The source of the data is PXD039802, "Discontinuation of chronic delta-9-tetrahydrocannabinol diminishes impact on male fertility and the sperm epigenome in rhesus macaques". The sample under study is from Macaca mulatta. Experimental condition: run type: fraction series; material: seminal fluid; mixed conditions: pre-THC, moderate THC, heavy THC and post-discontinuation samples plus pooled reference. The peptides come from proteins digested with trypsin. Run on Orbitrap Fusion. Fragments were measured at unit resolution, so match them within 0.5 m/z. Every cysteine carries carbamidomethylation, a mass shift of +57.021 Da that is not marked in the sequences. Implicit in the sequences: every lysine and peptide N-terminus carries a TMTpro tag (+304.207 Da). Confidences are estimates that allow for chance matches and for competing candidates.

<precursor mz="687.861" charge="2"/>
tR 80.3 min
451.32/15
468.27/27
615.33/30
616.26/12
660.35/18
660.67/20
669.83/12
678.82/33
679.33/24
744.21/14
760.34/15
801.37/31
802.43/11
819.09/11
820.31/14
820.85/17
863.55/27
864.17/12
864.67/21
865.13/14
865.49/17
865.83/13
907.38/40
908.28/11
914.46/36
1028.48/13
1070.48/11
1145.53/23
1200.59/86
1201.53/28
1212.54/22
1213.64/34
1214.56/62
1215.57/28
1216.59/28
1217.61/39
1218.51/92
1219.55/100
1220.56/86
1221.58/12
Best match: YFWINGDR
Match probability: 0.99
Close rivals: none in contention
PTMs: only the fixed ones
Formula: C59[13C]7H92N14[15N]2O16
Matched intensity: 32%
Cleavages seen: 6 of 7
Neutral mass: 1373.707 Da
Cleavage: one end was not made by the enzyme
Order not shown by the fragments: G6-D7
Marked peaks:
  468.27 b1
  615.33 b2
  616.26 b2 isotope
  678.82 prec-H2O++
  760.34 y6
  801.37 b3
  802.43 b3 isotope
  907.38 y7
  908.28 y7 isotope
  914.46 b4
  1028.48 b5
  1200.59 b7
  1201.53 b7 isotope